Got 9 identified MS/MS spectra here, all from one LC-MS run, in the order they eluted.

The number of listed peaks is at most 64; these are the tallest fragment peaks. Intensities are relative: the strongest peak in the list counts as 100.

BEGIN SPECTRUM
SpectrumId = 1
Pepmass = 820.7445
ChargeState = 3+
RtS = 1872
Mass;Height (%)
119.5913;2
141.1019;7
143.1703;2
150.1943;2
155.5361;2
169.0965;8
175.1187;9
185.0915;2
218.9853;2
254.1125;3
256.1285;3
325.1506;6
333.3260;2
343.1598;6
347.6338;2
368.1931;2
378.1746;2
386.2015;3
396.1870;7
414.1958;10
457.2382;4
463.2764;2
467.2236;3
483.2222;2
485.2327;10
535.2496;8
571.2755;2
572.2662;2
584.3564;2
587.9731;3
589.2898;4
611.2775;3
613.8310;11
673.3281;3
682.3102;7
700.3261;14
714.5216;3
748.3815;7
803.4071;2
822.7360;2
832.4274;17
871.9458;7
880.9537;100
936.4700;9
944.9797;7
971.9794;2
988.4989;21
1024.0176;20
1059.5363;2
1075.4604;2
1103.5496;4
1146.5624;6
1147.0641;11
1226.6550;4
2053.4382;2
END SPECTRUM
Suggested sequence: APSSAASQPPAPGDTGSLQSQPPRR
Reliability: 90%
Formula: C102H166N34O37
Theoretical neutral mass: 2459.2153 Da
Observed mass: 2459.212 Da
Order taken from the database: A1-P2, P10-A11, P12-D14, T15-R24
Fragment assignments: 141.1019 a2, 169.0965 b2, 175.1187 y1, 185.0915 internal-PS, 256.1285 b3, 325.1506 b4-H2O, 343.1598 b4, 386.2015 a5, 396.1870 b5-H2O, 414.1958 b5, 457.2382 a6, 467.2236 b6-H2O, 485.2327 b6, 535.2496 internal-PPAPGD, 572.2662 b7, 613.8310 y11^2, 682.3102 b8-H2O, 700.3261 b8, 748.3815 y14^2, 832.4274 y16^2, 871.9458 y17-H2O^2, 880.9537 y17^2, 936.4700 y18-NH3^2, 944.9797 y18^2, 988.4989 y19^2, 1024.0176 y20^2, 1059.5363 y21^2, 1146.5624 y23^2, 1147.0641 y23^2 iso1, 1226.6550 y11

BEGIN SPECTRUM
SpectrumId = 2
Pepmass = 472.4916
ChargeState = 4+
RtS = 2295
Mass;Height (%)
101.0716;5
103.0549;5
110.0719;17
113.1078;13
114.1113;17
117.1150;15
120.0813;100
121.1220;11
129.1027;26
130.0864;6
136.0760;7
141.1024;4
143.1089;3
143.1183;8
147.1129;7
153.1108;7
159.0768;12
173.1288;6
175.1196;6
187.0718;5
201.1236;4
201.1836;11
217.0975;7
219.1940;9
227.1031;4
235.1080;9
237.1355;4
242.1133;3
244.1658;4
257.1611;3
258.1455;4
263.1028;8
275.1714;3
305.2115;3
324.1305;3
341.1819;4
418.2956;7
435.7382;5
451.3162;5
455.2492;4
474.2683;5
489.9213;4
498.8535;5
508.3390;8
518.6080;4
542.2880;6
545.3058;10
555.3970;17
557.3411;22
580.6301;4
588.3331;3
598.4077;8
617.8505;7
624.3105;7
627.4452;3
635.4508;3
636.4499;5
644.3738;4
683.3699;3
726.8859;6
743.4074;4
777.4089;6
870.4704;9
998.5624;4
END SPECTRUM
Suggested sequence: FDATSMHVKPQ(deam)VAAQQK
Reliability: 99%
Formula: C82H131N23O26S
Theoretical neutral mass: 1885.9356 Da
Observed mass: 1885.937 Da
Order taken from the database: H7-V8, P10-Q11, A14-Q15
Fragment assignments: 101.0716 imm(Q), 110.0719 imm(H), 120.0813 imm(F), 129.1027 y1-H2O, 130.0864 y1-NH3, 147.1129 y1, 159.0768 internal-DA-CO, 187.0718 internal-DA, 227.1031 internal-PQ(deam), 235.1080 a2, 237.1355 internal-HV, 257.1611 y2-H2O, 258.1455 y2-NH3, 263.1028 b2, 275.1714 y2, 435.7382 y8^2, 474.2683 y4, 518.6080 y14^3, 542.2880 y15^3, 545.3058 y5, 580.6301 y16^3, 617.8505 y11^2, 644.3738 y6, 683.3699 y12^2, 726.8859 y13^2, 777.4089 y14^2, 870.4704 y8, 998.5624 y9

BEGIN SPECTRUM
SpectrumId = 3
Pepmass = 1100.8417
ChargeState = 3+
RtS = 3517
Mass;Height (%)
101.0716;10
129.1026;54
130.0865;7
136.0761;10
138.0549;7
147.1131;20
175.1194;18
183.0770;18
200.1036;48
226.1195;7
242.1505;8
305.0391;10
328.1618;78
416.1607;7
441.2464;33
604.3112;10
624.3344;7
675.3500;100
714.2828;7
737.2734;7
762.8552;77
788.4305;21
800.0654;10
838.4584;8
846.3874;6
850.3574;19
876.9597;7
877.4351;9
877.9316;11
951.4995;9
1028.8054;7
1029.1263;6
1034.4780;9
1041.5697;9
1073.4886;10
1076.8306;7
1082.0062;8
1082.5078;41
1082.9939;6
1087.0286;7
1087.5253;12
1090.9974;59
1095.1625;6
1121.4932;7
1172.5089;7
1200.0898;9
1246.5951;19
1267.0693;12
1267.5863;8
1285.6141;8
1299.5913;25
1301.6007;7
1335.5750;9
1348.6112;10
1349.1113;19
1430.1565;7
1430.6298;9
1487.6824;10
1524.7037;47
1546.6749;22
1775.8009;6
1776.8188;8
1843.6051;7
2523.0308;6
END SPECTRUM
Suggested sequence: AQQLYYYKDEEDTKPQGC(cam)MYLPGC(cam)TIK at M+1
Reliability: 90%
Formula: C145H219N35O47S3
Theoretical neutral mass: 3298.4985 Da
Observed mass: 3299.503 Da (M+1 peak)
Order taken from the database: Y7-K8, D9-D12, T13-K14, P15-Q16, G17-M19, P22-I26
Fragment assignments: 101.0716 imm(Q), 129.1026 y1-H2O, 130.0865 y1-NH3, 136.0761 imm(Y), 147.1131 y1, 183.0770 b2-NH3, 200.1036 b2, 226.1195 internal-PQ, 242.1505 internal-QL, 328.1618 b3, 416.1607 internal-PGC(cam)T, 441.2464 b4, 604.3112 b5, 675.3500 y6, 737.2734 internal-PQGC(cam)MY, 762.8552 y13^2, 788.4305 y7, 877.4351 y15^2, 877.9316 y15^2 iso1, 951.4995 y8, 1076.8306 y26^3, 1121.4932 y19^2, 1267.0693 y21^2, 1299.5913 y11, 1348.6112 y22^2, 1349.1113 y22^2 iso1, 1524.7037 y13, 1546.6749 b12, 1775.8009 b14, 1776.8188 b14 iso1

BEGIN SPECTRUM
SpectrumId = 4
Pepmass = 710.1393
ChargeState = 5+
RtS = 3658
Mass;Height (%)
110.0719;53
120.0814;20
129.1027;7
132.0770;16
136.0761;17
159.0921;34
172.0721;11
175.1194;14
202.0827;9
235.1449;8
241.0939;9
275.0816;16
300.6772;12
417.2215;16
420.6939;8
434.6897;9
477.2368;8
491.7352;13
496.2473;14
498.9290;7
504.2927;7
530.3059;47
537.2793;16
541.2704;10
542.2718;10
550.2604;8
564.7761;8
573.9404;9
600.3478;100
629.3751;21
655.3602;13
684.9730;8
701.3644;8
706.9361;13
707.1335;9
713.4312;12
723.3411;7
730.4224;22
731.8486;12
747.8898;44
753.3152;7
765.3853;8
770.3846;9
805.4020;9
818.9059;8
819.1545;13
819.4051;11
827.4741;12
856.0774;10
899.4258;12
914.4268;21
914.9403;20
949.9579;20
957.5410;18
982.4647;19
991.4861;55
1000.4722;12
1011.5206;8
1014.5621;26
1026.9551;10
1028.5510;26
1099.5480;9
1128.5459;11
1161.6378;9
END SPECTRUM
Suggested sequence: NC(cam)VNKDHLTAATHWASMDPAVVHPELN(deam)GAAYR
Reliability: 90%
Formula: C153H232N46O48S2
Theoretical neutral mass: 3545.6569 Da
Observed mass: 3545.660 Da
Order taken from the database: N1-C2, V3-H7, T9-H13, S16-M17, P19-V22, P24-E25, L26-N27, G28-Y31
Fragment assignments: 110.0719 imm(H), 136.0761 imm(Y), 159.0921 imm(W), 175.1194 y1, 275.0816 b2, 434.6897 b7^2, 496.2473 y9^2, 498.9290 y14^3, 504.2927 internal-PAVVH, 537.2793 y5, 550.2604 b14^3, 564.7761 y10^2, 573.9404 b15^3, 684.9730 b18^3, 723.3411 b13-NH3^2, 731.8486 b13^2, 747.8898 y14^2, 765.3853 y7, 805.4020 y15^2, 856.0774 y24^3, 949.9579 y18^2, 991.4861 y9, 1026.9551 b18^2, 1128.5459 y10

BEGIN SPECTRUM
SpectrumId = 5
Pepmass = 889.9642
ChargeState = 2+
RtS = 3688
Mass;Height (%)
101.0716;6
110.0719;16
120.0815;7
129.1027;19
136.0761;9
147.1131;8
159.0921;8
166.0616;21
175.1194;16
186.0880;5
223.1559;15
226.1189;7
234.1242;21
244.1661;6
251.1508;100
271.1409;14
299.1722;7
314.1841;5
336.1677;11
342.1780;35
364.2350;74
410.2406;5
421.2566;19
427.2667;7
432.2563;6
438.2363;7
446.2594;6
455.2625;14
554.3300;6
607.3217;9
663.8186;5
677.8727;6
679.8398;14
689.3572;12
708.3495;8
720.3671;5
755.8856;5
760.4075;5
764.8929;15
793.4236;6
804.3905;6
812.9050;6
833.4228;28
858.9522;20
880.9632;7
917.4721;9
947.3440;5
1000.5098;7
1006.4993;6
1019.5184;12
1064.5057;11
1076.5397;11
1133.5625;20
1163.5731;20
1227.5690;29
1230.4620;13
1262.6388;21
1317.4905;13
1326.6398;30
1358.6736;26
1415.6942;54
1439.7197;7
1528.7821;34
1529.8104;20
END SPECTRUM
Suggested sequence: IHLGPQGGPESVGEVFR
Reliability: 99%
Formula: C79H123N23O24
Theoretical neutral mass: 1777.9111 Da
Observed mass: 1777.914 Da
Order taken from the database: P5-Q6, P9-E10, S11-V12, G13-E14, V15-F16
Fragment assignments: 101.0716 imm(Q), 110.0719 imm(H), 120.0815 imm(F), 175.1194 y1, 186.0880 internal-QG, 223.1559 a2, 226.1189 internal-PQ, 251.1508 b2, 364.2350 b3, 421.2566 b4, 607.3217 y5, 679.8398 b14^2, 689.3572 y6-NH3, 708.3495 y14^2, 720.3671 b15-H2O^2, 755.8856 y15-H2O^2, 760.4075 b8, 764.8929 y15^2, 793.4236 y7, 833.4228 y16^2, 880.9632 parent-H2O^2, 1019.5184 y9, 1076.5397 y10, 1133.5625 y11, 1358.6736 b14, 1415.6942 y14, 1439.7197 b15-H2O, 1528.7821 y15

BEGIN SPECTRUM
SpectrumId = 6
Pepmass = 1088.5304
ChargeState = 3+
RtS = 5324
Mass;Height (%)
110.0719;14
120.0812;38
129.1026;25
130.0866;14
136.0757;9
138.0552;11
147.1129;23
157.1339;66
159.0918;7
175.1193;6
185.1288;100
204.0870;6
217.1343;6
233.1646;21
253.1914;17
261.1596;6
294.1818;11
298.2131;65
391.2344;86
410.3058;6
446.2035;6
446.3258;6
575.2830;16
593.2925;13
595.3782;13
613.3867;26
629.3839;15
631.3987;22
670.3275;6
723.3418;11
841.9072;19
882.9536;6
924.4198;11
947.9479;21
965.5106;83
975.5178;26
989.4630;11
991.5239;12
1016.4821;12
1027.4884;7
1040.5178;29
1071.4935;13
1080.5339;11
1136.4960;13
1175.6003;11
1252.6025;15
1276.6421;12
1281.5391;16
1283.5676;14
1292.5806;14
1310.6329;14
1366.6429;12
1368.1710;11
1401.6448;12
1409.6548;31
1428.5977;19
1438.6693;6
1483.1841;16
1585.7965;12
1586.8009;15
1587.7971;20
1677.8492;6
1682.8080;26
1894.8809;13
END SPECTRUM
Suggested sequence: ALLFSNNTQELHPDPFQTEDPFKSDPFK at M+1
Reliability: 90%
Formula: C149H216N36O47
Theoretical neutral mass: 3261.5619 Da
Observed mass: 3262.569 Da (M+1 peak)
Order taken from the database: A1-L2, S5-L11, P13-D14, P15-Q17, T18-E19, P21-K23, S24-D25
Fragment assignments: 110.0719 imm(H), 120.0812 imm(F), 129.1026 y1-H2O, 130.0866 y1-NH3, 147.1129 y1, 157.1339 a2, 185.1288 b2, 233.1646 internal-LF-CO, 261.1596 internal-LF, 294.1818 y2, 298.2131 b3, 391.2344 y3, 575.2830 y5-H2O, 593.2925 y5, 841.9072 y14^2, 947.9479 y16^2, 965.5106 y8, 1016.4821 y17^2, 1080.5339 y9, 1310.6329 y11, 1409.6548 y24^2, 1483.1841 y25^2, 1682.8080 y14, 1894.8809 y16

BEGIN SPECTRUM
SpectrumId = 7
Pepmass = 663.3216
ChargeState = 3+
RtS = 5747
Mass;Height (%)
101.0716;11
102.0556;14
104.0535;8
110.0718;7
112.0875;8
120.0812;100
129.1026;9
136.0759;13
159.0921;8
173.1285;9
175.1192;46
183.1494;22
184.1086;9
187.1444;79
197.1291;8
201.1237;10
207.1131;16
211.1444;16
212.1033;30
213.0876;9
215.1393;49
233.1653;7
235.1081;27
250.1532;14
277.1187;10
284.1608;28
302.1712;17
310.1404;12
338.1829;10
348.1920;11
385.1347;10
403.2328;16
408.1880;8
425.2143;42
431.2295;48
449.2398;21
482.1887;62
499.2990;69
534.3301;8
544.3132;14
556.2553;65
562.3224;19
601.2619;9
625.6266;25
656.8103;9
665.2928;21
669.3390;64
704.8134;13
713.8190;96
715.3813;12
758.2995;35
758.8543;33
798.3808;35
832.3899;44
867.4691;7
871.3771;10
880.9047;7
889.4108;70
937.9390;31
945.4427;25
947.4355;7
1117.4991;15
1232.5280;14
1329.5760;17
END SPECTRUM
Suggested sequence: TISFIPPDGDFELMSYR
Reliability: 99%
Formula: C91H134N20O28S
Theoretical neutral mass: 1986.9397 Da
Observed mass: 1986.943 Da
Order taken from the database: T1-I2, G9-D10
Fragment assignments: 102.0556 imm(E), 104.0535 imm(M), 112.0875 imm(R-NH3), 120.0812 imm(F), 136.0759 imm(Y), 173.1285 internal-IS-CO, 175.1192 y1, 183.1494 internal-IP-CO, 187.1444 a2, 197.1291 b2-H2O, 201.1237 internal-IS, 207.1131 internal-SF-CO, 211.1444 internal-IP, 213.0876 internal-PD, 215.1393 b2, 235.1081 internal-SF, 277.1187 internal-FE, 284.1608 b3-H2O, 302.1712 b3, 310.1404 internal-PPD, 338.1829 y2, 348.1920 internal-ISF, 385.1347 internal-PDGD, 408.1880 y3-NH3, 425.2143 y3, 431.2295 b4-H2O, 449.2398 b4, 482.1887 internal-PPDGD, 534.3301 a5, 544.3132 b5-H2O, 556.2553 y4, 562.3224 b5, 665.2928 y11^2, 669.3390 y5, 704.8134 y12-H2O^2, 713.8190 y12^2, 798.3808 y6, 945.4427 y7, 1117.4991 y9, 1232.5280 y10, 1329.5760 y11

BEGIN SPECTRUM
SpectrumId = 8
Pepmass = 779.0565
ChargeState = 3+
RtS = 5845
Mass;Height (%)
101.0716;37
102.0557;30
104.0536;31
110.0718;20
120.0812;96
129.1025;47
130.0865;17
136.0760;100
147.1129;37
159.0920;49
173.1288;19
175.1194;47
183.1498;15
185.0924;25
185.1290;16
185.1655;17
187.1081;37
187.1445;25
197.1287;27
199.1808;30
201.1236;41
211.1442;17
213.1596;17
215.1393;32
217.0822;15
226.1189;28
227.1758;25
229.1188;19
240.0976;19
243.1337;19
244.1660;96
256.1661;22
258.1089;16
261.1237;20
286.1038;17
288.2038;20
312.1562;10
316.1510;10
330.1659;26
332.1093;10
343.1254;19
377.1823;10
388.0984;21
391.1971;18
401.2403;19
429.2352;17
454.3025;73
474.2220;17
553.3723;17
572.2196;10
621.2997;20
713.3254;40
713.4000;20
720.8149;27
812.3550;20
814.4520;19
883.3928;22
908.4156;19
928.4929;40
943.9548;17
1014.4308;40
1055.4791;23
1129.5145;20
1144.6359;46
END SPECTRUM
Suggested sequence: DSTGLVNYLTDDLNTC(cam)VPLPK
Reliability: 90%
Formula: C101H163N25O36S
Theoretical neutral mass: 2334.1413 Da
Observed mass: 2334.148 Da
Order taken from the database: D1-L5, V6-L13, P18-L19
Fragment assignments: 129.1025 y1-H2O, 130.0865 y1-NH3, 136.0760 imm(Y), 147.1129 y1, 244.1660 y2, 286.1038 b3-H2O, 312.1562 internal-LTD-H2O, 330.1659 internal-LTD, 332.1093 internal-TDD, 343.1254 b4-H2O, 377.1823 internal-VNY, 391.1971 internal-NYL, 454.3025 y4, 474.2220 b5, 553.3723 y5, 713.4000 y6, 814.4520 y7, 928.4929 y8

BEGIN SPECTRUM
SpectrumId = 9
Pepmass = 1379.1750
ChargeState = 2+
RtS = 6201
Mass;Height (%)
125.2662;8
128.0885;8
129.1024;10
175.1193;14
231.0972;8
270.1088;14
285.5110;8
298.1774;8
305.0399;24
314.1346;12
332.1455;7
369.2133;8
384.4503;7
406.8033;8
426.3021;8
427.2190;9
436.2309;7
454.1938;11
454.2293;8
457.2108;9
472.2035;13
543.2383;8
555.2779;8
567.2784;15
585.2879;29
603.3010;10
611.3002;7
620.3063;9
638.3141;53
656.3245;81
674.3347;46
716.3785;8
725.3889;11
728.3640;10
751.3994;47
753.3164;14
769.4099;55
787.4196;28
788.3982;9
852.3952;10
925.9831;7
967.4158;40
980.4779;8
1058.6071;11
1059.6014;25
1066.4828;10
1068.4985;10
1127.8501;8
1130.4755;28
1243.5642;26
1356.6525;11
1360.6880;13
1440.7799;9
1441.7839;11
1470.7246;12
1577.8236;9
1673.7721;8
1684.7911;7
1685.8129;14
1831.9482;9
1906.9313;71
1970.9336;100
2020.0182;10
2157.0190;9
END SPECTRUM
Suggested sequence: GTETTLALPMASDLLLYDVTENSM(ox)R
Reliability: 90%
Formula: C117H193N29O43S2
Theoretical neutral mass: 2756.3248 Da
Observed mass: 2756.335 Da
Order taken from the database: G1-L6, P9-L14, T20-M24
Fragment assignments: 175.1193 y1, 231.0972 internal-TE, 270.1088 b3-H2O, 314.1346 internal-TET-H2O, 332.1455 internal-TET, 472.2035 b5-H2O, 585.2879 b6-H2O, 603.3010 b6, 656.3245 b7-H2O, 674.3347 b7, 753.3164 y6, 769.4099 b8-H2O, 787.4196 b8, 852.3952 y7, 967.4158 y8, 1066.4828 y9-CH4SO, 1130.4755 y9, 1243.5642 y10, 1356.6525 y11, 1906.9313 y17-CH4SO, 1970.9336 y17, 2020.0182 y18-CH4SO

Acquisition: The sample originates from Homo sapiens. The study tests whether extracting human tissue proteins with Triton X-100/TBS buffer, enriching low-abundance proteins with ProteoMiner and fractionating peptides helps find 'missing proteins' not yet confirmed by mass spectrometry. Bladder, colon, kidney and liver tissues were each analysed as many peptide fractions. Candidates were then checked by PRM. Conditions of this sample: material: kidney tissue; method: LC-MS/MS, Q Exactive HF. The proteins underwent trypsin digestion. The fragments were produced by HCD.